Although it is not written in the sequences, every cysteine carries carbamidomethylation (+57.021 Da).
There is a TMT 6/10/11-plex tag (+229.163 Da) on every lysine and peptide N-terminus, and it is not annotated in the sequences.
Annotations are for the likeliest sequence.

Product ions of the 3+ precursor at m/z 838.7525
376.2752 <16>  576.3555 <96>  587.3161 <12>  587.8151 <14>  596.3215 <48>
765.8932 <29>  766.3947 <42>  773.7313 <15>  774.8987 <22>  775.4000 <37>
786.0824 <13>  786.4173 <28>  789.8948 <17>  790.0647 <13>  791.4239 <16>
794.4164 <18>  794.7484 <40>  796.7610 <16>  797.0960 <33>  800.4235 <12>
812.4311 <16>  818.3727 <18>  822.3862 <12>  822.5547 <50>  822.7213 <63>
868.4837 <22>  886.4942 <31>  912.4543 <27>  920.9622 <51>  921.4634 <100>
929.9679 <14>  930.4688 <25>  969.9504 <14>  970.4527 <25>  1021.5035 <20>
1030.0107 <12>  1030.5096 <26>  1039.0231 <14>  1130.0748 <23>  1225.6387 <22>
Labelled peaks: 376.2752 (y1+), 576.3555 (y3+), 596.3215 (y8++), 774.8987 (y11++), 969.9504 (b14++), 587.3161 (y8-H2O++), 765.8932 (y11-H2O++), 868.4837 (b6-H3PO4+), 1225.6387 (b9-H3PO4+), 920.9622 (b14-H3PO4++), 587.8151 (y8-H2O++ isotope), 766.3947 (y11-H2O++ isotope), 775.4000 (y11++ isotope), 921.4634 (b14-H3PO4++ isotope), 970.4527 (b14++ isotope)
Ranked matches:
#1 GRLS[Phospho]QDEIDRMVNDAEK [0.90]
Formula: C95[13C]8H175N28[15N]2O38PS | Calculated monoisotopic mass: 2513.2351 Da | Matched intensity: 49% | Precursor neutral mass: 2513.236 Da | Residues whose order the peaks leave open: G1-D6, E7-D9, R10-D14, A15-E16

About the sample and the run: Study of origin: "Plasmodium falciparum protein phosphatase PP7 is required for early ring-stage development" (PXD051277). The sample is from Plasmodium falciparum 3D7. Experimental condition: strain: 3D7 DiCre PP7-HA:loxP; material: schizonts (saponin-lysed parasite pellet); medium: RPMI 1640 with Albumax II in human erythrocytes; extract: SMOAC phosphopeptide enrichment, basic reversed-phase fractionation; tmt channels: vehicle (DMSO) vs rapamycin-induced PP7 disruption, 5 each; fraction: fraction 4. Digestion of the proteins employed trypsin. Acquisition: CID on Orbitrap Eclipse.